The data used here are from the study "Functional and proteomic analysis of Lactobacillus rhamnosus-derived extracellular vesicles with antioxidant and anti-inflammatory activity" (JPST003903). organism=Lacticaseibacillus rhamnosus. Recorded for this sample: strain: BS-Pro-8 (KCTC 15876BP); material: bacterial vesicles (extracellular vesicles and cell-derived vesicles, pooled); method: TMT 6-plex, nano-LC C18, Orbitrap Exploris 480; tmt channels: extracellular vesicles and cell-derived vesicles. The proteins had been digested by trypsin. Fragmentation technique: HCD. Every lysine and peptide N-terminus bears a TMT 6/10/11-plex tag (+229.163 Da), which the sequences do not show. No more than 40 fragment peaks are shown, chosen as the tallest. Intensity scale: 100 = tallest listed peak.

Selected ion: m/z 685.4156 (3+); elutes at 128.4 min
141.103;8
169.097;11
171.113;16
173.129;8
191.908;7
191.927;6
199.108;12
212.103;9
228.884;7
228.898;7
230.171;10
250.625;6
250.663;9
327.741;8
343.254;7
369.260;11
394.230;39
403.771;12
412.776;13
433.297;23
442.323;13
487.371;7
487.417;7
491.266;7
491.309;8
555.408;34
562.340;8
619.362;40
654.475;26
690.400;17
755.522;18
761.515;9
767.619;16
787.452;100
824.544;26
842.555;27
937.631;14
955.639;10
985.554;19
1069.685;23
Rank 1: LVLVTSINPTPAGEGK - 99%
Modifications: only the fixed ones; Error: +3.0 ppm; Intensity explained: 78%; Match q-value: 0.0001; From protein: Formate--tetrahydrofolate ligase (fhs, A0AAP8J335); Residues: 58-73
Ions assigned: {"y6": 787.452, "y4": 619.362, "y6²⁺": 394.230, "b3": 555.408, "b6": 842.555, "b4": 654.475, "b6-H2O": 824.544, "b8": 1069.685, "y2": 433.297, "y8": 985.554, "b5": 755.522, "y5": 690.400, "internal PT-CO": 171.113, "b7-H2O": 937.631, "b2": 442.323, "internal PT": 199.108, "internal PA": 169.097, "b7": 955.639, "cleaved tag": 230.171, "internal NP": 212.103, "internal PA-CO": 141.103, "y3": 562.340, "b1": 343.254}